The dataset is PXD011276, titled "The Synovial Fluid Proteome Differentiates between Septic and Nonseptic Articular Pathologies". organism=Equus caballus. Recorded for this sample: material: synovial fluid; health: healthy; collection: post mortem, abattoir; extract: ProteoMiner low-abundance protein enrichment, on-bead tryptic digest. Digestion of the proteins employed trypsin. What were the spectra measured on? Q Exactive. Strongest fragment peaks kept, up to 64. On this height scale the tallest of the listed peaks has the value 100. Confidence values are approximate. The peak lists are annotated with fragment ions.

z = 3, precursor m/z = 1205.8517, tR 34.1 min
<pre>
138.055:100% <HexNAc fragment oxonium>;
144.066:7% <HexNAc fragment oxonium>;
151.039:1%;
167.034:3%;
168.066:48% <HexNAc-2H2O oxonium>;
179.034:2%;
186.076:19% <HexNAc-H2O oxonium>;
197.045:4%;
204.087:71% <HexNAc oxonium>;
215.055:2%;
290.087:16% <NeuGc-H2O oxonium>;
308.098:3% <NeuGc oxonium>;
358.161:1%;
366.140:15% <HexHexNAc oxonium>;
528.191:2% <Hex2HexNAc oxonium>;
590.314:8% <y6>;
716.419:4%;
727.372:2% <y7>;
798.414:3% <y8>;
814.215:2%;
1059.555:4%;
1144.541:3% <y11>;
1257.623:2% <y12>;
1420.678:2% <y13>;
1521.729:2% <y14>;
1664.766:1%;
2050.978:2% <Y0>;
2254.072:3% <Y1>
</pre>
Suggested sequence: SSLN[Glycan:HexNAc3Hex4NeuGc1]QTYIC[Carbamidomethyl]SVAHPASSTK [0.90]
Formula: C145H235N29O75S | Monoisotopic mass: 3614.5187 Da | Observed mass: 3614.533 Da | Order not shown by the fragments: S1-Q5, C9-V11, P14-K19